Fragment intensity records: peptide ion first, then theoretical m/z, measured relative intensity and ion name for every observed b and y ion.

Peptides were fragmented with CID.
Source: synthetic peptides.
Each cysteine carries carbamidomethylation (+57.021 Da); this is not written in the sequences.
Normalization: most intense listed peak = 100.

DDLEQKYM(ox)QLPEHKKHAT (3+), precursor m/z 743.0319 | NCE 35
231.061 8 b_2
292.679 2 y_5(2+)
328.162 15 y_3
344.145 12 b_3
361.209 11 y_6(2+)
365.174 1 b_6(2+)
425.730 1 y_7(2+)
456.257 12 y_4
473.188 15 b_4
474.257 52 y_8(2+)
520.224 7 b_8(2+)
530.799 5 y_9(2+)
584.253 26 b_9(2+)
584.352 26 y_5
594.828 4 y_10(2+)
601.246 15 b_5
640.795 14 b_10(2+)
668.346 19 y_11(2+)
689.321 6 b_11(2+)
729.341 5 b_6
749.877 16 y_12(2+)
813.925 32 y_13(2+)
822.372 6 b_13(2+)
850.453 6 y_7
877.954 36 y_14(2+)
886.420 19 b_14(2+)
892.405 12 b_7
942.475 39 y_15(2+)
947.506 100 y_8
950.467 58 b_15(2+)
999.017 5 y_16(2+)
1018.997 3 b_16(2+)
1039.440 9 b_8
1054.515 2 b_17(2+)
1056.531 2 y_17(2+)
1060.590 5 y_9
1167.499 13 b_9
1188.648 1 y_10
1280.583 12 b_10
1335.684 1 y_11
1377.635 1 b_11
1498.747 1 y_12
1506.678 3 b_12
1643.737 1 b_13
1771.832 1 b_14

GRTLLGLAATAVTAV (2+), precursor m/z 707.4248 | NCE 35
214.130 1 b_2
290.171 12 y_3
315.178 2 b_3
356.229 1 b_7(2+)
389.239 6 y_4
427.266 1 b_9(2+)
428.262 2 b_4
460.277 5 y_5
477.790 3 b_10(2+)
513.309 7 b_11(2+)
541.346 17 b_5
561.324 10 y_6
562.843 16 b_12(2+)
598.367 11 b_6
613.367 62 b_13(2+)
632.361 15 y_7
648.885 100 b_14(2+)
678.914 2 y_14(2+)
703.398 1 y_8
711.451 3 b_7
782.488 21 b_8
816.483 1 y_9
853.525 21 b_9
873.504 5 y_10
954.573 20 b_10
986.588 3 y_11
1025.610 21 b_11
1099.672 1 y_12
1124.679 62 b_12
1200.720 2 y_13
1225.726 8 b_13
1296.763 1 b_14

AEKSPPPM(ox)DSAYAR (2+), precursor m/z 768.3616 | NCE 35
246.156 1 y_2
329.182 10 b_3
354.190 1 b_7(2+)
409.219 1 y_3
416.214 32 b_4
463.705 3 y_8(2+)
480.257 4 y_4
485.221 1 b_9(2+)
512.232 11 y_9(2+)
513.267 3 b_5
528.737 6 b_10(2+)
560.758 59 y_10(2+)
564.255 1 b_11(2+)
567.289 17 y_5
604.274 13 y_11(2+)
610.320 1 b_6
645.787 1 b_12(2+)
668.322 24 y_12(2+)
681.306 1 b_13(2+)
682.315 2 y_6
707.372 1 b_7
732.843 1 y_13(2+)
829.351 1 y_7
854.408 1 b_8
926.404 7 y_8
969.435 9 b_9
1023.456 16 y_9
1056.467 15 b_10
1120.509 100 y_10
1127.504 1 b_11
1207.541 25 y_11
1290.567 2 b_12
1335.636 1 y_12
1361.604 1 b_13

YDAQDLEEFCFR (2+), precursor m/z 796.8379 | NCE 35
279.098 14 b_2
322.187 15 y_2
350.135 8 b_3
444.189 1 y_6(2+)
478.193 12 b_4
482.218 52 y_3
558.245 6 y_8(2+)
593.220 21 b_5
622.274 9 y_9(2+)
629.286 59 y_4
657.793 36 y_10(2+)
706.304 26 b_6
715.306 3 y_11(2+)
758.329 78 y_5
835.347 20 b_7
887.372 100 y_6
964.389 20 b_8
1000.456 41 y_7
1111.458 21 b_9
1115.483 72 y_8
1243.541 16 y_9
1271.489 11 b_10
1314.578 8 y_10
1418.557 4 b_11
1429.605 1 y_11

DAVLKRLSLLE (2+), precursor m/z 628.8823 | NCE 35
187.071 12 b_2
261.145 13 y_2
264.163 1 b_5(2+)
286.140 38 b_3
342.214 2 b_6(2+)
374.229 3 y_3
398.756 4 b_7(2+)
399.224 14 b_4
429.774 4 y_7(2+)
442.272 5 b_8(2+)
461.261 2 y_4
486.316 25 y_8(2+)
498.814 20 b_9(2+)
527.319 5 b_5
535.850 40 y_9(2+)
555.356 60 b_10(2+)
571.369 100 y_10(2+)
574.345 3 y_5
683.420 17 b_6
730.446 40 y_6
796.504 21 b_7
858.541 53 y_7
883.536 18 b_8
971.625 43 y_8
996.620 26 b_9
1070.693 4 y_9
1109.704 8 b_10

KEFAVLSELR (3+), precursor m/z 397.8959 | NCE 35
175.119 1 y_1
203.110 1 b_3(2+)
209.126 1 y_3(2+)
252.642 36 y_4(2+)
258.145 1 b_2
288.163 30 b_5(2+)
288.203 30 y_2
309.184 62 y_5(2+)
344.705 80 b_6(2+)
358.719 6 y_6(2+)
388.221 40 b_7(2+)
405.213 1 b_3
417.246 20 y_3
452.742 10 b_8(2+)
467.771 4 y_8(2+)
476.250 29 b_4
504.278 100 y_4
509.284 3 b_9(2+)
532.293 9 y_9(2+)
575.319 100 b_5
617.362 24 y_5
688.403 18 b_6
716.430 1 y_6
775.435 1 b_7
787.467 1 y_7
904.477 1 b_8

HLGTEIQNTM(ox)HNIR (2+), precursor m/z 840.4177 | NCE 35
251.150 21 b_2
288.203 5 y_2
308.172 2 b_3
390.206 1 b_7(2+)
402.246 18 y_3
409.219 5 b_4
447.227 1 b_8(2+)
451.219 1 y_7(2+)
515.248 2 y_8(2+)
538.262 25 b_5
539.305 33 y_4
571.269 3 b_10(2+)
571.790 4 y_9(2+)
636.312 4 y_10(2+)
639.798 2 b_11(2+)
651.346 33 b_6
686.340 18 y_5
696.820 1 b_12(2+)
715.346 100 y_12(2+)
753.362 14 b_13(2+)
771.888 96 y_13(2+)
779.405 34 b_7
787.388 32 y_6
893.448 18 b_8
901.431 34 y_7
994.495 11 b_9
1029.489 56 y_8
1141.531 17 b_10
1142.573 49 y_9
1271.616 17 y_10
1278.590 11 b_11
1372.664 13 y_11
1392.632 9 b_12
1429.685 81 y_12
1505.717 12 b_13
1542.769 4 y_13

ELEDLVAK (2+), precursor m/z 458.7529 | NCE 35
147.113 16 y_1
218.150 100 y_2
243.134 4 b_2
273.168 1 y_5(2+)
317.218 87 y_3
337.690 16 y_6(2+)
372.177 1 b_3
394.232 1 y_7(2+)
430.302 29 y_4
487.203 1 b_4
545.329 59 y_5
600.288 1 b_5
674.372 31 y_6
699.356 1 b_6
770.393 1 b_7
787.456 1 y_7

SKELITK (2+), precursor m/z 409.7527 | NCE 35
147.113 9 y_1
216.134 17 b_2
237.668 1 y_4(2+)
248.160 15 y_2
286.176 1 b_5(2+)
302.189 1 y_5(2+)
336.700 3 b_6(2+)
345.177 10 b_3
361.245 10 y_3
366.237 11 y_6(2+)
458.261 6 b_4
474.329 21 y_4
571.345 12 b_5
603.371 100 y_5
672.393 11 b_6
731.466 1 y_6

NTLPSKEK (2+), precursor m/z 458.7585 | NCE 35
147.113 1 y_1
216.098 19 b_2
246.145 1 y_4(2+)
276.155 1 y_2
294.671 3 y_5(2+)
329.182 12 b_3
351.213 4 y_6(2+)
385.706 1 b_7(2+)
401.737 6 y_7(2+)
404.250 1 y_3
426.235 1 b_4
491.282 2 y_4
513.267 1 b_5
588.335 100 y_5
641.362 1 b_6
701.419 29 y_6
770.404 3 b_7
802.467 1 y_7

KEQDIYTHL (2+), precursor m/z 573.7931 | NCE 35
251.119 8 b_4(2+)
258.145 4 b_2
269.161 30 y_2
370.208 19 y_3
381.195 1 y_6(2+)
386.203 3 b_3
389.193 1 b_6(2+)
439.716 1 b_7(2+)
445.224 1 y_7(2+)
501.230 32 b_4
508.246 100 b_8(2+)
509.746 9 y_8(2+)
533.272 40 y_4
614.314 19 b_5
646.356 33 y_5
761.383 17 y_6
777.378 20 b_6
878.425 55 b_7
889.441 21 y_7
1015.484 3 b_8
1018.484 43 y_8

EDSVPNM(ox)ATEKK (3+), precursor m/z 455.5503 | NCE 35
138.108 1 y_2(2+)
147.113 1 y_1
245.077 1 b_2
253.153 1 y_4(2+)
275.208 1 y_2
288.671 1 y_5(2+)
332.109 1 b_3
362.189 1 y_6(2+)
404.250 1 y_3
419.210 1 y_7(2+)
431.177 1 b_4
467.737 100 y_8(2+)
505.298 1 y_4
517.271 1 y_9(2+)
528.230 1 b_5
560.787 3 y_10(2+)
576.335 1 y_5
609.769 1 b_11(2+)
618.300 1 y_11(2+)
642.273 1 b_6
723.371 1 y_6
789.308 1 b_7
837.413 1 y_7
961.393 1 b_9
1090.436 1 b_10

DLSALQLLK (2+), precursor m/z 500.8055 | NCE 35
147.113 4 y_1
229.118 23 b_2
251.173 1 y_4(2+)
260.197 10 y_2
316.150 9 b_3
343.234 3 y_6(2+)
373.281 8 y_3
386.750 14 y_7(2+)
387.187 14 b_4
443.292 3 y_8(2+)
614.424 29 y_5
628.330 8 b_6
685.461 24 y_6
741.414 10 b_7
772.493 100 y_7
854.498 36 b_8
885.577 1 y_8